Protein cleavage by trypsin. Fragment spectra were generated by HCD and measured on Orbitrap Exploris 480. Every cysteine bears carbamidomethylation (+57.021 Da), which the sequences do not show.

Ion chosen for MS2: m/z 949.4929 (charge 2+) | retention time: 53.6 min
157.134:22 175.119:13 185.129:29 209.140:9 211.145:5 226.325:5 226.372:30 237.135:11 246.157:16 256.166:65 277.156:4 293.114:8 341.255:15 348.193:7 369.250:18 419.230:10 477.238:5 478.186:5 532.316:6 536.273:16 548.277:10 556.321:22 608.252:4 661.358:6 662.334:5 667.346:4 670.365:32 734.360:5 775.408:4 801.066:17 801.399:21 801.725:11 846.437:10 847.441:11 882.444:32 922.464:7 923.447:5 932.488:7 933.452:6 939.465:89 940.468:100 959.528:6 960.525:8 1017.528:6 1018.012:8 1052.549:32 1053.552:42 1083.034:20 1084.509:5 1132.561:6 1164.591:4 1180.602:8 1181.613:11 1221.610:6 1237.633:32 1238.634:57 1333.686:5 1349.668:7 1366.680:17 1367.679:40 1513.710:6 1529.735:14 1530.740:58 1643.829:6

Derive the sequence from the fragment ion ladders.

Precursor record: m/z 949.4929 | charge 2+ | neutral mass 1896.971 Da.

The y series is read from the C-terminus and starts from water plus a proton (19.018):
y1 175.119: +156.101 = R
y2 246.157: +71.038 = A
y? 556.321: +310.164 = a gap, not read here
y? 670.365: +114.044 = N
y? 882.444: +212.079 = a gap (could be D + P, in either order)
y? 939.465: +57.021 = G
y? 1052.549: +113.084 = L/I
y? 1180.602: +128.053 = Q
y? 1237.633: +57.031 = G
y? 1366.680: +129.047 = E
y? 1529.735: +163.055 = Y
Between the last y ion and the whole peptide (MH+): 368.24 = a gap, not read here

Starting from a proton (1.007), the b series reads from the N-terminus:
b2 185.129: +184.122 = a gap (could be A + L/I, in either order)
b3 256.166: +71.037 = A
b4 369.250: +113.084 = L/I
b5 532.316: +163.066 = Y
b6 661.358: +129.042 = E
b8 846.437: +185.079 = a gap (could be A + N, or G + Q, in either order)
b9 959.528: +113.091 = L/I

Combined: {184.122}ALYEGQLG{212.079}N{310.164}AR. These steps give only the mass of each gap. Any L could be I.

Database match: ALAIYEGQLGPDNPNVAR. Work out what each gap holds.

- AL: calculated 184.121, observed 184.122
- PD: calculated 212.080, observed 212.079
- PNV: calculated 310.164, observed 310.164
Total: 1896.969 Da calculated, 1896.971 Da from the precursor.

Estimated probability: 0.99
Labelled peaks: 175.119: y1, 246.157: y2, 556.321: y5, 670.365: y6, 882.444: y8, 939.465: y9, 1052.549: y10, 1180.602: y11, 1237.633: y12, 1366.680: y13, 1529.735: y14, 185.129: b2, 256.166: b3, 369.250: b4, 532.316: b5, 661.358: b6, 846.437: b8, 959.528: b9, 157.134: a2, 341.255: a4, 277.156: int IY, 293.114: int YE, 348.193: int AIY, 477.238: int AIYE, 847.441: b8 iso1, 940.468: y9 iso1, 1053.552: y10 iso1